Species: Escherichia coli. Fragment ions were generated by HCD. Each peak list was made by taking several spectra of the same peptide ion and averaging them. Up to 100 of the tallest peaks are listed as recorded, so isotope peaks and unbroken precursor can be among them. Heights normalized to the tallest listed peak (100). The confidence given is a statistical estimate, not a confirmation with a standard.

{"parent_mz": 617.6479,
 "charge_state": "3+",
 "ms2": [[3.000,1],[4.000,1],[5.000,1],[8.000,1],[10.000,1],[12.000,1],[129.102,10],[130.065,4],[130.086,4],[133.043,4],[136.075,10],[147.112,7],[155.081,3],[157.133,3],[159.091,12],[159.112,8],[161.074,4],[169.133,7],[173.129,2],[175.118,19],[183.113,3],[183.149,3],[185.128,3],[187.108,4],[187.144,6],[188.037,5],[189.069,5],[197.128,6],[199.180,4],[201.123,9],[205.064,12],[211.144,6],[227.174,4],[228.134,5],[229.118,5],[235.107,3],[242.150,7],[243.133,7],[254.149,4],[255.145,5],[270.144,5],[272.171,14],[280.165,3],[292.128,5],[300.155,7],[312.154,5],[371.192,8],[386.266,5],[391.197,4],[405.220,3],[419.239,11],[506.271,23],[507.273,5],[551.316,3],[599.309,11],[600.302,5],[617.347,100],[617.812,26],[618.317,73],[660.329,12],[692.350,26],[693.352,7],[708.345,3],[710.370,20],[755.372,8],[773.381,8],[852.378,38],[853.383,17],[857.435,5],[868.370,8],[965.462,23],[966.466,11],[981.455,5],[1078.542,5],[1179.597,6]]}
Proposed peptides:
#1 GM[Oxidation]LTGPVTILC[Carbamidomethyl]WSFPR [0.99]
Mods: oxidation on M2 and carbamidomethylation on C11; Monoisotopic mass: 1849.9219 Da; Explained intensity: 41%; Backbone bonds with an ion: 10 of 15; Source protein: 5-methyltetrahydropteroyltriglutamate--homocysteine methyltransferase (metE, P25665); Position in protein: 550-565; Order not shown by the fragments: G1-M2, L3-V7
Peaks accounted for: y6 = 852.38 | y5 = 692.35 | y4 = 506.27 | y7 = 965.46 | y1 = 175.12 | y6+i = 853.38 | y2 = 272.17 | imm W = 159.09 | b2 = 205.06 | y3 = 419.24 | y7+i = 966.47 | internal VT = 201.12 | b8-18 = 755.37 | b8 = 773.38 | y5+i = 693.35 | internal PV-28 = 169.13 | internal PV = 197.13 | y9 = 1179.60 | y8 = 1078.54 | y2-17 = 255.15 | y4+i = 507.27 | internal IL = 227.17 | internal IL-28 = 199.18 | b3-64 = 254.15 | imm C(cam) = 133.04 | internal SF = 235.11 | internal VT-18 = 183.11 | internal GP = 155.08 | internal VT-28 = 173.13